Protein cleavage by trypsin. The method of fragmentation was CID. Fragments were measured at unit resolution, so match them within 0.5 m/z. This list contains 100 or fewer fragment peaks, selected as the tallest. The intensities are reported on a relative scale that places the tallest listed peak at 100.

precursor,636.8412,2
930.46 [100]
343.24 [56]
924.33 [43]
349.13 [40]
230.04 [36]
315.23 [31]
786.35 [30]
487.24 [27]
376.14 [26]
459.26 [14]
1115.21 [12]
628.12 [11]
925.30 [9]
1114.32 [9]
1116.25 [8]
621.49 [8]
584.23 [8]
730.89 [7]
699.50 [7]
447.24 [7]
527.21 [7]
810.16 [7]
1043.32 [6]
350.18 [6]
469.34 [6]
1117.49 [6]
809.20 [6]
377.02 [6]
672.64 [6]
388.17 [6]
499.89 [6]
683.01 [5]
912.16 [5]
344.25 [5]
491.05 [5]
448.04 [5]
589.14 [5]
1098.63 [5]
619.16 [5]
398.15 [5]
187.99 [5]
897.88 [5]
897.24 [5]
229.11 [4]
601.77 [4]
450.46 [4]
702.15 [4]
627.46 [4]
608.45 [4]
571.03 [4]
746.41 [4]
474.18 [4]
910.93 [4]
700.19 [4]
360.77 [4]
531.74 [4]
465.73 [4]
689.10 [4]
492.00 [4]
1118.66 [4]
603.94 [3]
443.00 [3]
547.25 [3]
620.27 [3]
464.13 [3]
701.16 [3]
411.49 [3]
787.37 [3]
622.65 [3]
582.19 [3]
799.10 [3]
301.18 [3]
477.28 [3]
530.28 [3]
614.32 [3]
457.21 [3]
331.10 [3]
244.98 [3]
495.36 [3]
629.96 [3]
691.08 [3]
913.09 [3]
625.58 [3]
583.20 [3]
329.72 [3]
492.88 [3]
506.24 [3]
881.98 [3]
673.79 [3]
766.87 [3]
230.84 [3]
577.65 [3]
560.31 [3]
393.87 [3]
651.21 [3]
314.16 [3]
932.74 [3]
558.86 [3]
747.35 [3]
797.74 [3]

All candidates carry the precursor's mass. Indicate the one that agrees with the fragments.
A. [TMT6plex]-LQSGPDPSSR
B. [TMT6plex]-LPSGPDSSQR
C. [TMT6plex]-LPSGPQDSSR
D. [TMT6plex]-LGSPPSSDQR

It is C, [TMT6plex]-LPSGPQDSSR. Matching the b and y ions to the spectrum gives 7 for A, 9 for B, 12 for C and 9 for D.

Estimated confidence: almost certain
Identified fragments:
* 315.23 = a1
* 331.10 = y3-H2O
* 343.24 = b1
* 349.13 = y3
* 350.18 = y3 13C
* 464.13 = y4
* 527.21 = b3
* 584.23 = b4
* 924.33 = b7
* 925.30 = b7 13C
* 930.46 = y9
* 1098.63 = b9